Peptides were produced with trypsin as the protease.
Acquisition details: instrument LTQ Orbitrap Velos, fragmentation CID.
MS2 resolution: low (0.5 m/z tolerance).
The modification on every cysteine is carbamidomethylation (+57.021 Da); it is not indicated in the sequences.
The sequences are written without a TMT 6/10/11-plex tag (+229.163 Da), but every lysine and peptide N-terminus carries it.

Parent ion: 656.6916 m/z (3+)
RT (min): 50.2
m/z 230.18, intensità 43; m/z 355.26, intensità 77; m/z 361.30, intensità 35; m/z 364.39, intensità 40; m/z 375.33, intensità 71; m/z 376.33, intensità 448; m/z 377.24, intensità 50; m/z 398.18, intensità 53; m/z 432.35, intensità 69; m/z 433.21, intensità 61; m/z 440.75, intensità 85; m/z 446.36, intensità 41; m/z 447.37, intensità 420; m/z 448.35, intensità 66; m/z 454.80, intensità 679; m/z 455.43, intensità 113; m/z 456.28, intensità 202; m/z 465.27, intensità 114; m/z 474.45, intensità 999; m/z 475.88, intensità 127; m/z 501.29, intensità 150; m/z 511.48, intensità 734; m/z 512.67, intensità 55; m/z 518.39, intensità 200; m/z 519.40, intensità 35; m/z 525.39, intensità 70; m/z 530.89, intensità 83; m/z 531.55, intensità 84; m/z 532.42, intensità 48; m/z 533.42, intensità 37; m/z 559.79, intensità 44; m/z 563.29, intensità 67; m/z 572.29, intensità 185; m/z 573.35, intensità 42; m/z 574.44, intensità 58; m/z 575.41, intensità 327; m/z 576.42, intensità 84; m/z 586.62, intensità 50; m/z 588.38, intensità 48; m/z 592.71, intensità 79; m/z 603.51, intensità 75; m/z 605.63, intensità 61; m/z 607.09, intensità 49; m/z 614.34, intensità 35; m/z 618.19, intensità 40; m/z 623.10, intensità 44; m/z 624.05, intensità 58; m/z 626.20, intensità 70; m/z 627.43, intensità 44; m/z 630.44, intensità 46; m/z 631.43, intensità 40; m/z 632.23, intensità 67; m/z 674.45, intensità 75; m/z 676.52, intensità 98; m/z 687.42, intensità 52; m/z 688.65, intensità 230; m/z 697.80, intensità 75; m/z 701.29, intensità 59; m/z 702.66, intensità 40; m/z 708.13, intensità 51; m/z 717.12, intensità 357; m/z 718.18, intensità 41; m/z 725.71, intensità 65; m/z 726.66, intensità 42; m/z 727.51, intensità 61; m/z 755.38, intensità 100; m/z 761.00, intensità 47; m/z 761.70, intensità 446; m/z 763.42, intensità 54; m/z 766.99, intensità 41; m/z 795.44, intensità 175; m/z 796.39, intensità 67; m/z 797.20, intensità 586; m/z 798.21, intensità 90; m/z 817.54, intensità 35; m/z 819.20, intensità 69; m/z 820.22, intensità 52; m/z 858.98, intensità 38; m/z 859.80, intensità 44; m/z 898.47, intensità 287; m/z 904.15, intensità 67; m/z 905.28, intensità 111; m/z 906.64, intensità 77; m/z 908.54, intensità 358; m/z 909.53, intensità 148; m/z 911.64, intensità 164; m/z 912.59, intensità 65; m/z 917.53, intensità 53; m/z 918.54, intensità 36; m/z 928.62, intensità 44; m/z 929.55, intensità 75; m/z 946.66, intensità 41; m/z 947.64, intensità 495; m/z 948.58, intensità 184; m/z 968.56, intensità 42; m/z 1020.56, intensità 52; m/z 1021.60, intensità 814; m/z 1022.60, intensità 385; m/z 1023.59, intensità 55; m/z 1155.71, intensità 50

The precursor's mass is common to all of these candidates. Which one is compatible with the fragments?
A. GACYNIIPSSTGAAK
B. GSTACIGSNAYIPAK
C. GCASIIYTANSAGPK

The answer is GACYNIIPSSTGAAK, option A. Match counts for b and y ions: 13 for A, 8 for B and 9 for C.

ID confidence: 99%
Identified fragments:
y1 376.33
y1 13C 377.24
y2 447.37
y2 13C 448.35
b6²⁺ 454.80
y8²⁺ 474.45
y3-NH3 or b3-NH3 501.29
b7²⁺ 511.48
y3 518.39
y3 13C 519.40
y9²⁺ 530.89
y4 575.41
y4 13C 576.42
y5 676.52
b11-H2O²⁺ 688.65
b12-H2O²⁺ or y12-H2O²⁺ 717.12
b13²⁺ 761.70
y6 763.42
b5 795.44
b5 13C 796.39
b14²⁺ 797.20
b6 908.54
b6 13C 909.53
y8 947.64
y8 13C 948.58
b7 1021.60
b7 13C 1022.60